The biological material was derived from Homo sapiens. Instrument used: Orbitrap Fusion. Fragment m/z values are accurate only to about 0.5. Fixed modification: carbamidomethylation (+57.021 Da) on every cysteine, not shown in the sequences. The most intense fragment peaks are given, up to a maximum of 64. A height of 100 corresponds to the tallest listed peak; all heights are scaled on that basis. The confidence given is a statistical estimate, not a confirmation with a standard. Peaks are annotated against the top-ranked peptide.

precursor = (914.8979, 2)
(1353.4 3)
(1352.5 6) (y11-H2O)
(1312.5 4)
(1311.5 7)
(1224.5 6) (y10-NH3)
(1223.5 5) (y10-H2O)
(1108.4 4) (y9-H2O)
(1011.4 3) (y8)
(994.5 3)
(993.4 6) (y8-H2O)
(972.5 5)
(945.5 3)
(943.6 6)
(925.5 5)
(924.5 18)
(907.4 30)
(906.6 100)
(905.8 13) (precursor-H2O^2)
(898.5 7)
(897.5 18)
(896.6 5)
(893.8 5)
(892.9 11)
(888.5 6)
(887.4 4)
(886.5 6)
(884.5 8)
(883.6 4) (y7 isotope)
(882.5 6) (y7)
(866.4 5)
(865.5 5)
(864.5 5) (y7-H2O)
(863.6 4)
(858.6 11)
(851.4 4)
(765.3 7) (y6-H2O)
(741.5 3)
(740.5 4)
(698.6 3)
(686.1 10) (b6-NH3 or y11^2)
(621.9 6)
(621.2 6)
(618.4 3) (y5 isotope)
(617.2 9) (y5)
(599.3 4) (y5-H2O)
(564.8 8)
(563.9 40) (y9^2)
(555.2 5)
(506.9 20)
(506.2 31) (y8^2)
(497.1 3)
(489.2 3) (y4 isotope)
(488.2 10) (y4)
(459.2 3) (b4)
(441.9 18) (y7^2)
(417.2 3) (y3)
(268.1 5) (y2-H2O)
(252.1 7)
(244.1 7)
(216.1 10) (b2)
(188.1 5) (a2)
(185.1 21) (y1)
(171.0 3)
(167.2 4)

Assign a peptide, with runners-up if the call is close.
1. NTNEEDDEVR(+10)EAMTR(+10) (prob. 99%)

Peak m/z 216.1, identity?
The peak at m/z 216.1 belongs to b2, i.e. the first 2 residues (NT), charge 1+.

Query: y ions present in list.
y1, y3, y4, y5, y7, y8 and y9.

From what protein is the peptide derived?
Double-strand break repair protein MRE11 (MRE11, P49959), residues 511 to 525.